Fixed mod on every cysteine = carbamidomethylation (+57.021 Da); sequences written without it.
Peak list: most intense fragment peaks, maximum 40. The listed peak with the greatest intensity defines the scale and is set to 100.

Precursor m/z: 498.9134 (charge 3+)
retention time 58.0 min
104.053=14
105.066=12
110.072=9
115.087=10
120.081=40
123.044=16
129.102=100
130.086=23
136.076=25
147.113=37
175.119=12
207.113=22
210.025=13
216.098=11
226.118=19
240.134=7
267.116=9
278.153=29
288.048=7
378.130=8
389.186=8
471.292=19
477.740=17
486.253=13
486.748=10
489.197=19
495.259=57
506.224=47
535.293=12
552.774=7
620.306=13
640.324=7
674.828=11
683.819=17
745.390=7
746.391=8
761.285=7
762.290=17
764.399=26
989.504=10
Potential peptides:
1. KFDDPQTQKEMK	0.99
Modifications: none; Calculated mass: 1493.7184 Da; Explained intensity: 67%; Backbone bonds with an ion: 7 of 11; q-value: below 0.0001; Precursor neutral mass: 1493.718 Da
Fragment assignments:
104.053=14 "imm M"
105.066=12 "?"
110.072=9 "?"
115.087=10 "?"
120.081=40 "imm F"
123.044=16 "?"
129.102=100 "y1-H2O"
130.086=23 "y1-NH3"
136.076=25 "?"
147.113=37 "y1"
175.119=12 "?"
207.113=22 "?"
210.025=13 "?"
216.098=11 "?"
226.118=19 "PQ internal"
240.134=7 "?"
267.116=9 "?"
278.153=29 "y2"
288.048=7 "?"
378.130=8 "FDD internal"
389.186=8 "y3-H2O"
471.292=19 "?"
477.740=17 "?"
486.253=13 "y8-H2O^2"
486.748=10 "y8-NH3^2"
489.197=19 "b4-NH3"
495.259=57 "y8^2"
506.224=47 "b4"
535.293=12 "y4"
552.774=7 "y9^2"
620.306=13 "?"
640.324=7 "?"
674.828=11 "?"
683.819=17 "y11^2"
745.390=7 "?"
746.391=8 "y6-H2O"
761.285=7 "?"
762.290=17 "?"
764.399=26 "y6"
989.504=10 "y8"

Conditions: The biological material was derived from Arabidopsis thaliana. Conditions of this sample: material: seedlings, GFP immunoprecipitate. The proteins had been digested by trypsin. Instrument = Q Exactive Plus.